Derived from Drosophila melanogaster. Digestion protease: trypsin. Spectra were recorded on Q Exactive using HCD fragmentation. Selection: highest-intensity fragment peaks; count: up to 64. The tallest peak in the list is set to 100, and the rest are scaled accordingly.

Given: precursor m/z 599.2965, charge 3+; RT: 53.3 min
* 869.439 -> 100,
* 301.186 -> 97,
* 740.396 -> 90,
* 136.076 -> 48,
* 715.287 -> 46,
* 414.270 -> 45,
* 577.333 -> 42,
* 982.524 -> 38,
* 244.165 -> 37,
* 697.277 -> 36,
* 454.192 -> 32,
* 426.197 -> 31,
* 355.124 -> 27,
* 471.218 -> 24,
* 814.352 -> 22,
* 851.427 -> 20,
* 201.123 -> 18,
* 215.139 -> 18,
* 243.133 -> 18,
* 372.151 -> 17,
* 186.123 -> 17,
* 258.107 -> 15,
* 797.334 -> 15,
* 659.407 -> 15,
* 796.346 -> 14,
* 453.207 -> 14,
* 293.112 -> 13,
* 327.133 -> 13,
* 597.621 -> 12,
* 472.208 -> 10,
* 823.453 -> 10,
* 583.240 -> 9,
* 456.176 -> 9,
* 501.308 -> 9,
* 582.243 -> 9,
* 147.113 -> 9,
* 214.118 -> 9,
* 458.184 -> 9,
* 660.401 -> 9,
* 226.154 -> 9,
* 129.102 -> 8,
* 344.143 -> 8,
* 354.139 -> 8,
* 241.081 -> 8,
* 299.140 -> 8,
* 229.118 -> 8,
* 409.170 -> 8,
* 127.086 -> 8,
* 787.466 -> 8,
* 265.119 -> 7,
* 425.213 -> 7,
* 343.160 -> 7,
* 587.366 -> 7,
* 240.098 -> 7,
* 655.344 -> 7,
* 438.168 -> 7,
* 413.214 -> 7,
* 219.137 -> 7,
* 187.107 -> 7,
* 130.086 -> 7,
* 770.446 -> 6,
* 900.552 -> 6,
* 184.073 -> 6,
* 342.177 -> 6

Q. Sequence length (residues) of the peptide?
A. 15 residues in total.

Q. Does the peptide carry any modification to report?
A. Modifications to report: none.

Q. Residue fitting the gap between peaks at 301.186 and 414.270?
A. The peaks are 113.084 apart, matching leucine or isoleucine (L/I) with residue mass 113.084.

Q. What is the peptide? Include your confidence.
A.
1. QENVEDVLEYYLGPK	99%

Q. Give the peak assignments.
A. 129.102 (y1-18), 130.086 (y1-17), 136.076 (immonium Y), 147.113 (y1), 201.123 (internal VE-28), 215.139 (internal LE-28), 226.154 (y2-18), 229.118 (internal VE), 240.098 (b2-18), 241.081 (b2-17), 243.133 (internal LE), 244.165 (y2), 258.107 (b2), 265.119 (internal EY-28), 293.112 (internal EY), 299.140 (internal YY-28), 301.186 (y3), 327.133 (internal YY), 343.160 (internal ENV), 344.143 (internal VED), 354.139 (b3-18), 355.124 (b3-17), 372.151 (b3), 414.270 (y4), 438.168 (internal EYY-18), 453.207 (b4-18), 454.192 (b4-17), 456.176 (internal EYY), 458.184 (internal NVED), 471.218 (b4), 577.333 (y5), 583.240 (b5-17), 697.277 (b6-18), 715.287 (b6), 740.396 (y6), 796.346 (b7-18), 797.334 (b7-17), 814.352 (b7), 851.427 (y7-18), 869.439 (y7), 982.524 (y8)
Further peaks fit a co-eluting peptide: NVQALEIELQSQLALK [z=3] - 214.118 (b2), 342.177 (b3), 413.214 (b4), 655.344 (b6), 659.407 (y6), 787.466 (y7), 900.552 (y8)